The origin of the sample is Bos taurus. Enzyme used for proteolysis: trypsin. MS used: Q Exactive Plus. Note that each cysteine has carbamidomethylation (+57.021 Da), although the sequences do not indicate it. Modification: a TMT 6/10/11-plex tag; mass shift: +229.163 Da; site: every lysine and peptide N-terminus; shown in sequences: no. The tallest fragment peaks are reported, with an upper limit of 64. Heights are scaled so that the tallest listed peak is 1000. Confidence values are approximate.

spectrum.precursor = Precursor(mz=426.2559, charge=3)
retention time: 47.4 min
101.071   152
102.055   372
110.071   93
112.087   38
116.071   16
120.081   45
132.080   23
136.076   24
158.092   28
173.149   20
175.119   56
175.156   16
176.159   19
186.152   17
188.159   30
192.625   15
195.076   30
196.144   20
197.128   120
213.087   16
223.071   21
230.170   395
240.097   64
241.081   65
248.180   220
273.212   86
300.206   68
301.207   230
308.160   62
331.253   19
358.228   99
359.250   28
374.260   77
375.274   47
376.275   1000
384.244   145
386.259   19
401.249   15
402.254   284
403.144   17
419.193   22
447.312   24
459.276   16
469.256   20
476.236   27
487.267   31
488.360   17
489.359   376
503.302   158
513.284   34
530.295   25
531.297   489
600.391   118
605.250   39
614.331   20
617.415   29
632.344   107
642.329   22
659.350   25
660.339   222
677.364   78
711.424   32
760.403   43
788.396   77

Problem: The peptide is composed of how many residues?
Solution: 7 amino acid residues.

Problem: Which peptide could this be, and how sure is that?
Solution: ATEEQLK (0.99)

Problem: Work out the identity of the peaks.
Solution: 101.071 -> imm Q, 102.055 -> imm E, 230.170 -> tag ion, 273.212 -> a1, 301.207 -> b1, 359.250 -> y1-NH3, 374.260 -> a2, 376.275 -> y1, 384.244 -> b2-H2O, 402.254 -> b2, 489.359 -> y2, 503.302 -> a3, 513.284 -> b3-H2O, 531.297 -> b3, 600.391 -> y3-NH3, 617.415 -> y3, 632.344 -> a4, 642.329 -> b4-H2O, 660.339 -> b4, 760.403 -> a5, 788.396 -> b5

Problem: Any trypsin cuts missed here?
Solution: No missed cleavages.